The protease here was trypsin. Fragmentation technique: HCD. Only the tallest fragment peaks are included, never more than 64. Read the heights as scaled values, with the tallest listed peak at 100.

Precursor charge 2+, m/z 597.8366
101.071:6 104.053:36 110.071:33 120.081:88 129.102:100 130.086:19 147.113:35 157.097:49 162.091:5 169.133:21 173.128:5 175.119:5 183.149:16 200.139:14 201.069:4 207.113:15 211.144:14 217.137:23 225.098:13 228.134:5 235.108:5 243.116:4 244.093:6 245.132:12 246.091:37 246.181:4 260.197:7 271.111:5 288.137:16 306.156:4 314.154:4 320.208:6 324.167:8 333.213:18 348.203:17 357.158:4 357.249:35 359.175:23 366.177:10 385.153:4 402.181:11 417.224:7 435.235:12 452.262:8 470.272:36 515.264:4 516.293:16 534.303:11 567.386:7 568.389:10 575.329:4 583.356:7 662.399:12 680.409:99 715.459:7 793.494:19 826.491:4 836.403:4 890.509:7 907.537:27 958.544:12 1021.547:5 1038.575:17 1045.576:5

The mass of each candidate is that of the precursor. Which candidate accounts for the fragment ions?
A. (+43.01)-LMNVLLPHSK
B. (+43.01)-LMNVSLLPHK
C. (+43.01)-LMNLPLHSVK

Option C: (+43.01)-LMNLPLHSVK. Matched b and y ions per candidate: 7 for A, 7 for B and 13 for C.

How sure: 0.99
Marked peaks: y1+ at 147.113, y2+ at 246.181, y3+ at 333.213, y4+ at 470.272, y5+ at 583.356, y6+ at 680.409, y7+ at 793.494, y8+ at 907.537, y9+ at 1038.575, b1+ at 157.097, b2+ at 288.137, b3+ at 402.181, b4+ at 515.264, y1-NH3+ at 130.086, y4-H2O+ at 452.262, y6-H2O+ at 662.399, y8-NH3+ at 890.509, y9-NH3+ at 1021.547, b3-NH3+ at 385.153, a1+ at 129.102, internal LP-CO at 183.149, internal NL-CO at 200.139, internal LP at 211.144, internal HS at 225.098, internal NL at 228.134, internal MN at 246.091, internal HSV-H2O at 306.156, internal HSV at 324.167, internal PLH at 348.203, internal MNL at 359.175, internal PLHS at 435.235, internal PLHSV at 534.303, imm. M at 104.053, imm. H at 110.071